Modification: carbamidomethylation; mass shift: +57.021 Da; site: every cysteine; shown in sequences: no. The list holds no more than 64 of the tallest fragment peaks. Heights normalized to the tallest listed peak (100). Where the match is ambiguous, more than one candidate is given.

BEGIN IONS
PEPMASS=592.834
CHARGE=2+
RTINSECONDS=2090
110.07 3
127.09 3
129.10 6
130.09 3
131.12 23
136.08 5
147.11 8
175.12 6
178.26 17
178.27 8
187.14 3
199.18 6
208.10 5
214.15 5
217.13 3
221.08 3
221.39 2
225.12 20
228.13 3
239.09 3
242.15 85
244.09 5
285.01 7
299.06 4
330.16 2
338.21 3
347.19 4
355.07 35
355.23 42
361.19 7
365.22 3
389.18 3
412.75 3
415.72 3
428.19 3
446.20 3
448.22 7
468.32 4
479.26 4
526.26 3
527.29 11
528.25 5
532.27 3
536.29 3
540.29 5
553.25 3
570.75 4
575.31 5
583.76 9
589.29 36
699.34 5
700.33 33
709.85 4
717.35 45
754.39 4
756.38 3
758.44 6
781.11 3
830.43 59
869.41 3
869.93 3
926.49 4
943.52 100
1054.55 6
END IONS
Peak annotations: 129.10 (y1-H2O) | 130.09 (y1-NH3) | 147.11 (y1) | 214.15 (a2) | 225.12 (b2-NH3) | 242.15 (b2) | 338.21 (b3-NH3) | 347.19 (y3) | 355.23 (b3) | 415.72 (y8(2+)) | 468.32 (b4) | 527.29 (y10-H2O(2+)) | 532.27 (y5) | 536.29 (y10(2+)) | 589.29 (y6) | 699.34 (y7-H2O) | 700.33 (y7-NH3) | 717.35 (y7) | 830.43 (y8) | 926.49 (y9-NH3) | 943.52 (y9) | 1054.55 (y10-NH3)
Candidate: LQLIQGGQAEK (0.99)
Chemical formula: C51H89N15O17 | Calculated monoisotopic mass: 1183.6561 Da | Share of listed intensity explained: 67% | Bond coverage: 8 of 10 | Source protein: Phenylalanine--tRNA ligase alpha subunit (FARSA, A0A0A0MUU1) | Position in protein: 203-213 | Observed mass: 1183.653 Da

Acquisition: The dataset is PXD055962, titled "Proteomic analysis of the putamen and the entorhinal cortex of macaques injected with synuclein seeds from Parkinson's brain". Recorded for this sample: organism: Papio (baboon). Proteins were subjected to digestion with trypsin. Instrument: Orbitrap Fusion Lumos; fragmentation: HCD.